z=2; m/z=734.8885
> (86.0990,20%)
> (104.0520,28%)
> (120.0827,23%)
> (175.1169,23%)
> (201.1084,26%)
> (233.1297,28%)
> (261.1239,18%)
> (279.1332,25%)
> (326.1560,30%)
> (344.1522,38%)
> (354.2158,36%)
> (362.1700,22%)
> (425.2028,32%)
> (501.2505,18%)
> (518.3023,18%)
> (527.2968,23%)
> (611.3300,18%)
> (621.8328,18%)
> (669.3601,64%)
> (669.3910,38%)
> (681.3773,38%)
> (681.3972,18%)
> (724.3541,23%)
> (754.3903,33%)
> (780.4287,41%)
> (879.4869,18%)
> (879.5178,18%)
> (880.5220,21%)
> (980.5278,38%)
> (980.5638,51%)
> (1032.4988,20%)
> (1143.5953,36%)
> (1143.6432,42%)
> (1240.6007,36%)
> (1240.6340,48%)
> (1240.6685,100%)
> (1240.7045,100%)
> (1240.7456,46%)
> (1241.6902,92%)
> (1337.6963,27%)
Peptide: MPPYTVVYFPVR [0.99]
Formula: C72H105N15O16S
Explained intensity: 37%
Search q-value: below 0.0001
Protein: Glutathione S-transferase P (GSTP1, P09211)
Location: 1-12
Neutral mass: 1467.762 Da
Interpreted peaks: 104.0520 M immonium; 120.0827 F immonium; 175.1169 y(1); 201.1084 a(2); 326.1560 b(3); 354.2158 y(3)-NH3; 362.1700 int(PYT); 518.3023 y(4); 669.3601 y(11)²⁺; 681.3773 y(5); 780.4287 y(6); 879.5178 y(7); 980.5638 y(8); 1240.6685 y(10)

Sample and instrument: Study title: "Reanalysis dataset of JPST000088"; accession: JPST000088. The material is from Homo sapiens. Digestion was done with trypsin. These spectra were measured on TripleTOF 5600.